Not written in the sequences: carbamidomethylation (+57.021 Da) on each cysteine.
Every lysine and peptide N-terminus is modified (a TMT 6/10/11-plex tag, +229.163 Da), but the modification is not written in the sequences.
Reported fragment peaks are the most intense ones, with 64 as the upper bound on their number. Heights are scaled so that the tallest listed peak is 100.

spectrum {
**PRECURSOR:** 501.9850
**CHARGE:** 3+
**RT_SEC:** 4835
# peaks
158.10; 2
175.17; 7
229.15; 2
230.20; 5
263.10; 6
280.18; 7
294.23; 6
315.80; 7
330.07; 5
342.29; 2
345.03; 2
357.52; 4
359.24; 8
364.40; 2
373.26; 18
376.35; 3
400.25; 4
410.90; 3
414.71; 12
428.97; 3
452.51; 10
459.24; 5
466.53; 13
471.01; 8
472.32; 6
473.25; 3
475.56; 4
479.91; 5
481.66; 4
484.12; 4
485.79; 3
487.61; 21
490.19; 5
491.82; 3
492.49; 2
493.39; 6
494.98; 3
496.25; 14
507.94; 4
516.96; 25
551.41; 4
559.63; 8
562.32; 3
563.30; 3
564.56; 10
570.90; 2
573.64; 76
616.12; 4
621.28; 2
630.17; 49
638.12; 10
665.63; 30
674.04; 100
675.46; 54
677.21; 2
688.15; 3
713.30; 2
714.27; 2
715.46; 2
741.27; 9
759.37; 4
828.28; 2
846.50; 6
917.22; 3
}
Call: KASWTLLAR (very strong)
Formula: C64[13C]8H120N16[15N]2O16
Calculated monoisotopic mass: 1502.9339 Da
Precursor mass error: -0.5 ppm
Cleavages seen: 8 of 8
Protein match: Cell surface hyaluronidase CEMIP2 (CEMIP2, Q9UHN6)
Protein's organism: Homo sapiens
Measured neutral mass: 1502.933 Da
Order not shown by the fragments: none
Interpreted peaks:
* 175.17 = y_1+ +R
* 359.24 = y_3+ +LA
* 472.32 = y_4+ +L
* 759.37 = y_6+ +WT
* 846.50 = y_7+ +S
* 459.24 = y_8++ +A
* 373.26 = b_3++ +KAS
* 466.53 = b_4++ +W
* 516.96 = b_5++ +T
* 573.64 = b_6++ +L
* 630.17 = b_7++ +L
* 665.63 = b_8++ +A
* 414.71 = y_7-H2O++
* 564.56 = b_6-H2O++
* 559.63 = a_1+
* 496.25 = parent-H2O+++

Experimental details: The specimen is from Homo sapiens. Conditions of this sample: run type: fraction series; material: hiPSC-derived pancreatic endocrine cells and adult pancreatic islets (mixed in TMT pool); extract: basic pH reversed-phase peptide fraction. The proteins had been digested by trypsin. Precursors were fragmented using CID; instrument: Orbitrap Fusion. Low-resolution MS/MS; allow 0.5 m/z on fragment masses.